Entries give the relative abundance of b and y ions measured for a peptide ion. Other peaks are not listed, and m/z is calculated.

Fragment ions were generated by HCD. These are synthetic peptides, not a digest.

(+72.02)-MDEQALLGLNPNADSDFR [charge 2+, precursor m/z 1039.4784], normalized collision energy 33
175.119 53 y1
322.187 67 y2
524.246 25 y4
639.273 13 y5
921.406 72 y8
1035.449 55 y9
1148.533 21 y10
1205.555 100 y11
1318.639 52 y12
1431.723 20 y13
1502.760 12 y14

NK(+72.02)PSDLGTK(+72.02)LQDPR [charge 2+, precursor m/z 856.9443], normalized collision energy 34
175.119 7 y1
272.172 100 y2
315.166 30 b2
387.199 1 y3
412.219 1 b3
515.257 2 y4
614.278 1 b5
628.341 4 y5
699.865 2 y12^2
727.362 1 b6
799.923 1 y13^2
828.457 4 y6
929.505 3 y7
986.527 14 y8
1099.611 8 y9
1214.638 4 y10
1301.670 5 y11
1398.722 42 y12

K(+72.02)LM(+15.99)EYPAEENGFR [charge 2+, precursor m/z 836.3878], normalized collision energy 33
175.119 18 y1
314.207 15 b2
379.209 2 y3
460.217 2 y8^2
461.243 13 b3
493.252 5 y4
541.749 2 y9^2
590.285 8 b4
622.294 9 y5
751.337 4 y6
822.374 7 y7
919.427 100 y8
1082.490 24 y9
1211.533 22 y10
1358.568 12 y11
1471.652 3 y12

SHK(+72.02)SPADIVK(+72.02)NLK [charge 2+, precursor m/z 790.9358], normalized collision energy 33
147.113 9 y1
225.098 100 b2
260.197 8 y2
374.240 13 y3
425.214 66 b3
512.246 25 b4
574.356 28 y4
604.320 2 b10^2
673.424 10 y5
747.420 7 y12^2
786.508 8 y6
795.363 10 b7
901.535 5 y7
908.447 9 b8
972.572 5 y8
1007.516 11 b9
1069.625 51 y9
1156.657 58 y10
1207.632 4 b10
1321.675 3 b11
1356.773 39 y11